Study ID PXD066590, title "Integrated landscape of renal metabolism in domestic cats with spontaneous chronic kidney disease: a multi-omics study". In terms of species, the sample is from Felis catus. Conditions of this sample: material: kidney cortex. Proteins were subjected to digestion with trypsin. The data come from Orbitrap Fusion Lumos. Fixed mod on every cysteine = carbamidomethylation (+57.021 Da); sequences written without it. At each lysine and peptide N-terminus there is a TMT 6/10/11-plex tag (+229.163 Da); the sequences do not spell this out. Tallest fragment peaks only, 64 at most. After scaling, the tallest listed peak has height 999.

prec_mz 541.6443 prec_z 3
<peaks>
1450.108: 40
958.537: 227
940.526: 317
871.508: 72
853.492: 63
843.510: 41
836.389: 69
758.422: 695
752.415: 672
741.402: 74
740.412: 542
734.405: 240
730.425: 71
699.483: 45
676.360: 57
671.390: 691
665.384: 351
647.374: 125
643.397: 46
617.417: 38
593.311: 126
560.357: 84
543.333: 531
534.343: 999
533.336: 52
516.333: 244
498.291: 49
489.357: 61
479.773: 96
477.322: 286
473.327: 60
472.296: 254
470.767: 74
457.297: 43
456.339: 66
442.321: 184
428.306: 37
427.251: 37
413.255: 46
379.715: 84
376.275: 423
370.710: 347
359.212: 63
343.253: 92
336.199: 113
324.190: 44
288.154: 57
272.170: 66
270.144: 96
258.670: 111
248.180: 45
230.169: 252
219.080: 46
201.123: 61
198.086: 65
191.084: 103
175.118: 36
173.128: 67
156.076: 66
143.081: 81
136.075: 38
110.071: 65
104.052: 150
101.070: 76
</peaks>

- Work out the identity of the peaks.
  376.275 (y1+), 477.322 (y2+), 534.343 (y3+), 665.384 (y4+), 752.415 (y5+), 359.212 (b1+), 472.296 (b2+), 543.333 (b3+), 671.390 (b4+), 758.422 (b5+), 871.508 (b6+), 958.537 (b7+), 516.333 (y3-H2O+), 258.670 (y3-H2O++), 647.374 (y4-H2O+), 324.190 (y4-H2O++), 734.405 (y5-H2O+), 740.412 (b5-H2O+), 741.402 (b5-NH3+), 853.492 (b6-H2O+), 940.526 (b7-H2O+), 643.397 (a4+), 730.425 (a5+), 843.510 (a6+), 173.128 (internal-SL-CO), 191.084 (internal-SM-CO), 201.123 (internal-SL), 219.080 (internal-SM), 270.144 (internal-SLS-H2O), 288.154 (internal-SLS), 101.070 (immonium Q), 104.052 (immonium M), 230.169 (tag ion)

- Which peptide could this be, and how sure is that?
  ELAQSLSMGTK
Reliability: 99%

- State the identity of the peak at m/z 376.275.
  m/z 376.275 is due to y1+, that is, the last residue (K), charge 1+.

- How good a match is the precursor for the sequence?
  The m/z should be 541.6444 in theory, so the error is -0.3 ppm.